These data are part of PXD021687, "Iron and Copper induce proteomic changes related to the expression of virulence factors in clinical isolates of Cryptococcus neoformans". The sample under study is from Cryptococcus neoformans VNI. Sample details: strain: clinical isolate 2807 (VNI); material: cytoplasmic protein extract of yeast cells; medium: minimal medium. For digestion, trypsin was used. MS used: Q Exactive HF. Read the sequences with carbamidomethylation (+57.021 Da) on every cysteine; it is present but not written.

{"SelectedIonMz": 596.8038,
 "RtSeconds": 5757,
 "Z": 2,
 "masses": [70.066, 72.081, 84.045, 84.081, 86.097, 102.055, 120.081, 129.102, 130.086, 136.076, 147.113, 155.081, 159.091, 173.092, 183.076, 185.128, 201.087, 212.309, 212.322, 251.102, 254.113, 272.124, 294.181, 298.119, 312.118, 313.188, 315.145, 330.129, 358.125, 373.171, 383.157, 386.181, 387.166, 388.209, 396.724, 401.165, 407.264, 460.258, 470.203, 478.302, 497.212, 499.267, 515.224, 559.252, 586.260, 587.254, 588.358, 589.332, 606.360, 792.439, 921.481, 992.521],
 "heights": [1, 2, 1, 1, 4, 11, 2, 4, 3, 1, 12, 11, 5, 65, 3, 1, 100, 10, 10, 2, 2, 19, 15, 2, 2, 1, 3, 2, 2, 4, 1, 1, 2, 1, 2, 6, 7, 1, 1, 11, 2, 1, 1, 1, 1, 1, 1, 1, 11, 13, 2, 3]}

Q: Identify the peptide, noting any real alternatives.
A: AEAEWQALFK [very high]

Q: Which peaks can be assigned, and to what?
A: 147.113 = y1+, 294.181 = y2+, 407.264 = y3+, 478.302 = y4+, 606.360 = y5+, 792.439 = y6+, 396.724 = y6++, 921.481 = y7+, 992.521 = y8+, 201.087 = b2+, 272.124 = b3+, 401.165 = b4+, 129.102 = y1-H2O+, 130.086 = y1-NH3+, 589.332 = y5-NH3+, 388.209 = y6-NH3++, 183.076 = b2-H2O+, 254.113 = b3-H2O+, 383.157 = b4-H2O+, 173.092 = a2+, 373.171 = a4+, 185.128 = AL internal, 312.118 = EAE-H2O internal, 313.188 = QAL internal, 315.145 = WQ internal, 330.129 = EAE internal, 386.181 = WQA internal, 387.166 = AEW internal, 460.258 = QALF internal, 499.267 = WQAL internal, 515.224 = AEWQ internal, 84.045 = imm E-H2O, 84.081 = imm K-NH3, 86.097 = imm L/I, 102.055 = imm E, 120.081 = imm F, 159.091 = imm W

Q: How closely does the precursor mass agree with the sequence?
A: The deviation from the calculated m/z of 596.8035 is +0.5 ppm.